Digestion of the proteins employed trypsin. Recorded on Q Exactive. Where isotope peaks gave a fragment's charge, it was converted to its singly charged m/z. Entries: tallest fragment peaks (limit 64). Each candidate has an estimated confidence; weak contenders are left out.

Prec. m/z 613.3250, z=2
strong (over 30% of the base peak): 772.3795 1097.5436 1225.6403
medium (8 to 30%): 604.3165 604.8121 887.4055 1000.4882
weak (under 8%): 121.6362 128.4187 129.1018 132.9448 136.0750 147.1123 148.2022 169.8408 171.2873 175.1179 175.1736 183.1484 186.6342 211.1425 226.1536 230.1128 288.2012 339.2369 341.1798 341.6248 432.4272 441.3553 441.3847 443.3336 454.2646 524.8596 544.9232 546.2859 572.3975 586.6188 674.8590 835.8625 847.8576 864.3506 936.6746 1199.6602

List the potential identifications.
KPIDPEEELR
Confidence in the match: 99%

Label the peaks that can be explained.
| m/z | ion |
|---|---|
| 175.1179 | y1 |
| 288.2012 | y2 |
| 546.2859 | y4 |
| 772.3795 | y6 |
| 887.4055 | y7 |
| 1000.4882 | y8 |
| 1097.5436 | y9 |
| 226.1536 | b2 |
| 339.2369 | b3 |
| 454.2646 | b4 |
| 604.3165 | parent-H2O++ |
| 604.8121 | parent-NH3++ |
| 1225.6403 | parent |
| 183.1484 | internal PI-CO |
| 211.1425 | internal PI |

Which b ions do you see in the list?
b2, b3 and b4.

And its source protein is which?
Dynamin-2A (DRP2A, Q9SE83), residues 722 to 731 (other genes whose proteins hold it: 4).

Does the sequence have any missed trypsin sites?
No site was missed.